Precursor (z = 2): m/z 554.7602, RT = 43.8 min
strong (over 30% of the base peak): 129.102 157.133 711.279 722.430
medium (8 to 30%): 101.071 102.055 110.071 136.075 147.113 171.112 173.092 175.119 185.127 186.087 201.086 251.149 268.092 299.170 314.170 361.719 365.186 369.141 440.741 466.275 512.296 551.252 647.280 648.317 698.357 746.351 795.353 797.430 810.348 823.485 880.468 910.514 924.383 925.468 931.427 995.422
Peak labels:
147.113	y1
365.186	y3
551.252	y5
711.279	y6
810.348	y7
995.422	y9
171.112	b2
299.170	b3
129.102	y1-18
647.280	y6-64
746.351	y7-64
931.427	y9-64
101.071	immonium Q
Proposed sequence: IGQVC[Carbamidomethyl]ADAM[Oxidation]K (prob. 0.99)
Modified residues: carbamidomethylation on C5 and oxidation on M9; Elemental formula: C44H77N13O16S2; Monoisotopic mass: 1107.5053 Da; Explained intensity: 31%; Backbone bonds with an ion: 7 of 9; Neutral mass: 1107.506 Da; Order taken from the database: A6-D7, A8-M9

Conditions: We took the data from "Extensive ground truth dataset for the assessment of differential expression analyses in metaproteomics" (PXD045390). Proteolysis was carried out with trypsin. The measurements used Orbitrap Exploris 480 as the mass spectrometer and HCD for fragmentation.